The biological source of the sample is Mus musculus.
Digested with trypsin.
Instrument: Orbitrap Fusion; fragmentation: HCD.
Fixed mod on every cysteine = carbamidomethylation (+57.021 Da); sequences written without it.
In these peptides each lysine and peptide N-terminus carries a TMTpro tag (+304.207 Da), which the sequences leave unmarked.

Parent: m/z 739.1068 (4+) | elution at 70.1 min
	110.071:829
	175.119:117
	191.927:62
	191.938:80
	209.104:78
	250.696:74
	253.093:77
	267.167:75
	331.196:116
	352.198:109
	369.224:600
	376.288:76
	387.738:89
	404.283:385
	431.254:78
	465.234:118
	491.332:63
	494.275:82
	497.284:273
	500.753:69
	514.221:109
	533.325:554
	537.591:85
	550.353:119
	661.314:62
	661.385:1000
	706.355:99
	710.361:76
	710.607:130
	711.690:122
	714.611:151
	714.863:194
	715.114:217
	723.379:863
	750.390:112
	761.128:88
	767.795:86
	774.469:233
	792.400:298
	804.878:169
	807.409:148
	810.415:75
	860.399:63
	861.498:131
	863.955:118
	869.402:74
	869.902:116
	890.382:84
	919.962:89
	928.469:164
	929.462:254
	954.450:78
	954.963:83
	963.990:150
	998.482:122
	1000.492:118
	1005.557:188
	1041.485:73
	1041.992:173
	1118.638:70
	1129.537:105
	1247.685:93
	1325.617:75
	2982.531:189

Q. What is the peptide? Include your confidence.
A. VEQLSSGLEHDNLEAHS(ph)PEQPPR
Estimated confidence: almost certain

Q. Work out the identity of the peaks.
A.
- 110.071: immonium H
- 175.119: y1
- 209.104: AH internal
- 253.093: HD internal
- 352.198: y3-NH3
- 369.224: y3
- 376.288: a1
- 404.283: b1
- 465.234: y8-H3PO4(2+)
- 497.284: y4
- 500.753: y9-H3PO4(2+)
- 514.221: y8(2+)
- 533.325: b2
- 661.385: b3
- 706.355: y6-NH3
- 714.611: prec-H3PO4(4+)
- 714.863: prec-H3PO4(4+) isotope
- 715.114: prec-H3PO4(4+) 2nd isotope
- 723.379: y6
- 750.390: b11(2+)
- 774.469: b4
- 792.400: y7-H3PO4
- 804.878: y14-H3PO4(2+)
- 807.409: b12(2+)
- 861.498: b5
- 863.955: b13(2+)
- 869.402: y15-H3PO4(2+)
- 869.902: y15-H3PO4(2+) isotope
- 890.382: y7
- 919.962: b14-NH3(2+)
- 928.469: b14(2+)
- 929.462: y8-H3PO4
- 954.450: y17-H3PO4(2+)
- 963.990: b15(2+)
- 1000.492: y9-H3PO4
- 1005.557: b7
- 1041.485: y19-H3PO4(2+)
- 1041.992: y19-H3PO4(2+) isotope
- 1118.638: b8
- 1129.537: y10-H3PO4
- 1247.685: b9

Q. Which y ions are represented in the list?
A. y1, y3, y4, y6, y7 and y8.

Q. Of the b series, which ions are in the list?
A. b1, b2, b3, b4, b5, b7, b8, b9, b11, b12, b13, b14 and b15.

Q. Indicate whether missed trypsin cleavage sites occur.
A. The peptide contains none.

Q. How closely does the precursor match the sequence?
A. With a calculated m/z of 739.1058, the error comes to +1.4 ppm.